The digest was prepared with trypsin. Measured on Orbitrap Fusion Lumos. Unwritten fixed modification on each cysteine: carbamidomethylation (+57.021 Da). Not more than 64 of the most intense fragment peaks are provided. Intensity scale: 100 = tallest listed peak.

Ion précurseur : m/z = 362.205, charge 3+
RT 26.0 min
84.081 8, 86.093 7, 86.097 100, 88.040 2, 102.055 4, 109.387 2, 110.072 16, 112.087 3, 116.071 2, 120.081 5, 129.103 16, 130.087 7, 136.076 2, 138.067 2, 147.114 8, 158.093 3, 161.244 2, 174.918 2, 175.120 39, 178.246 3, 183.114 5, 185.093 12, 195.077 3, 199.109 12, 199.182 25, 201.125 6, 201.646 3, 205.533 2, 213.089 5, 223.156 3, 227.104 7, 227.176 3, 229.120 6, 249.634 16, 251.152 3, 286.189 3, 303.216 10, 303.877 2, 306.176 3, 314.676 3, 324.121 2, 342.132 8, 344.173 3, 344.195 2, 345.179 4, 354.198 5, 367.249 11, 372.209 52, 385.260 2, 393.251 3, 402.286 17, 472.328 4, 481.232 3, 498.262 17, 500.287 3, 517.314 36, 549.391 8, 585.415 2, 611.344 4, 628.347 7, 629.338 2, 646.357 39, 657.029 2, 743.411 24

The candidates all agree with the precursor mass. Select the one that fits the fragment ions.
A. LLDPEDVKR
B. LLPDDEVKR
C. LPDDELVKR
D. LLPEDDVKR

The answer is A.

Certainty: almost certain
Annotated peaks:
84.081: immonium K-NH3
86.097: immonium L/I
88.040: immonium D
102.055: immonium E
112.087: immonium R-NH3
158.093: y1-NH3
175.120: y1
185.093: internal DP-CO
199.109: internal PE-CO
199.182: a2
201.125: internal LD-CO
201.646: y3++
213.089: internal DP
227.104: internal PE
227.176: b2
229.120: internal LD
286.189: y2-NH3
303.216: y2
314.676: y5-H2O++
324.121: internal DPE-H2O
342.132: internal DPE
372.209: y6++
385.260: y3-NH3
402.286: y3
500.287: y4-NH3
517.314: y4
628.347: y5-H2O
646.357: y5
743.411: y6